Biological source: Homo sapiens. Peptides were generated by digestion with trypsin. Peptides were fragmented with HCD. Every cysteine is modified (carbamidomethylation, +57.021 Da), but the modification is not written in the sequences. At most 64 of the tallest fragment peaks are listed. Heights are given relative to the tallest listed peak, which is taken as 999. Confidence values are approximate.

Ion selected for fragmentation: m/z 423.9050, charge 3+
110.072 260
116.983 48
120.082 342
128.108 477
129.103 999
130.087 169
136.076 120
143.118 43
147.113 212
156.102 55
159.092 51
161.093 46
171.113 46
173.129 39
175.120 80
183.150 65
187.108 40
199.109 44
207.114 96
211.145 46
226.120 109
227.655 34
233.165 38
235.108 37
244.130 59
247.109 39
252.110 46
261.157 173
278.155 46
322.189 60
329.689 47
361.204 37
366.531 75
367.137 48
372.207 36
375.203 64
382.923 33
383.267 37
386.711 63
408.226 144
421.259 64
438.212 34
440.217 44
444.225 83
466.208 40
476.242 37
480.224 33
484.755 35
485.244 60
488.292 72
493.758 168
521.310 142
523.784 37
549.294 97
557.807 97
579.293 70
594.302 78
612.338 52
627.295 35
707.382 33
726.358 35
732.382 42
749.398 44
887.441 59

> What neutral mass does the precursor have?
With 1.00728 as the proton mass, (m/z − 1.00728) × 3 = 1268.693 Da.

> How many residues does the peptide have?
10 amino acid residues.

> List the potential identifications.
[Acetyl]-IKVDNHLFNK
Posterior probability: 99%

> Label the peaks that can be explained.
147.113 is y1, 261.157 is y2, 408.226 is y3, 521.310 is y4, 329.689 is y5++, 386.711 is y6++, 887.441 is y7, 444.225 is y7++, 493.758 is y8++, 557.807 is y9++, 372.207 is y9+++, 156.102 is b1, 383.267 is b3, 612.338 is b5, 749.398 is b6, 375.203 is b6++, 129.103 is y1-H2O, 130.087 is y1-NH3, 244.130 is y2-NH3, 484.755 is y8-H2O++, 485.244 is y8-NH3++, 549.294 is y9-NH3++, 128.108 is a1, 252.110 is NH internal, 367.137 is DNH internal, 466.208 is VDNH internal, 480.224 is DNHL internal, 110.072 is immonium H, 120.082 is immonium F